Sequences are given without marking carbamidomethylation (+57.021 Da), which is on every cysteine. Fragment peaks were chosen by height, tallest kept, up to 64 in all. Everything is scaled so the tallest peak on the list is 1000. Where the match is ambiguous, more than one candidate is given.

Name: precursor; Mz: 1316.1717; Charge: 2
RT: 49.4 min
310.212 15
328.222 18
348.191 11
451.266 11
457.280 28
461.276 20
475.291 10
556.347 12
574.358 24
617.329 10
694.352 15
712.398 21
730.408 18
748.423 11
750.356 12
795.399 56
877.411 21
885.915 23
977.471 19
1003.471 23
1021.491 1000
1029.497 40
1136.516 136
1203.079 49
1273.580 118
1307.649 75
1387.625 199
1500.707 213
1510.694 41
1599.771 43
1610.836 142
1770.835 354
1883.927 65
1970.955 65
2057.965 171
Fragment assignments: y3 +YLR = 451.266; y5 +NE = 694.352; y6 +T = 795.399; y8 +PE = 1021.491; y9 +D = 1136.516; y10 +H = 1273.580; y11 +N = 1387.625; y12 +I = 1500.707; y13 +V = 1599.771; y15 +GN = 1770.835; y15(2+) = 885.915; y16 +I = 1883.927; y17 +S = 1970.955; y18 +S = 2057.965; y18(2+) = 1029.497; y21(2+) +TFV = 1203.079; b3 +IIT = 328.222; b4 +F = 475.291; b5 +V = 574.358; b7 +SS = 748.423; b15 = 1610.836; y15-17(2+) = 877.411; y17-17(2+) = 977.471; b3-18 = 310.212; b4-18 = 457.280; b5-18 = 556.347; b7-18 = 730.408; p-17(2+) = 1307.649; internal-TFV = 348.191; internal-ITFV = 461.276
Peptide call: IITFVSSIGNVINHDPETNEYLR, confident
Bonds covered: 16 of 22

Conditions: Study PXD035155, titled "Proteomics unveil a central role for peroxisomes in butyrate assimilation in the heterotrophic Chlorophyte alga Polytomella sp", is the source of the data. Sample source (organism): Polytomella sp. SAG 198.80. The study asks which metabolic pathways let the non-photosynthetic green alga Polytomella sp. assimilate butyrate, a volatile fatty acid found in dark fermentation effluents. Cells were grown on acetate or butyrate at 1 gC/L, sampled in exponential phase and compared by label-free quantitative proteomics, with three biological replicates per carbon source. Conditions of this sample: strain: SAG 198.80; material: cells; medium: HBP medium with butyrate (1 gC/L); time: exponential growth phase. The peptides come from proteins digested with trypsin. The mass spectrometer used for acquisition was Q Exactive HF.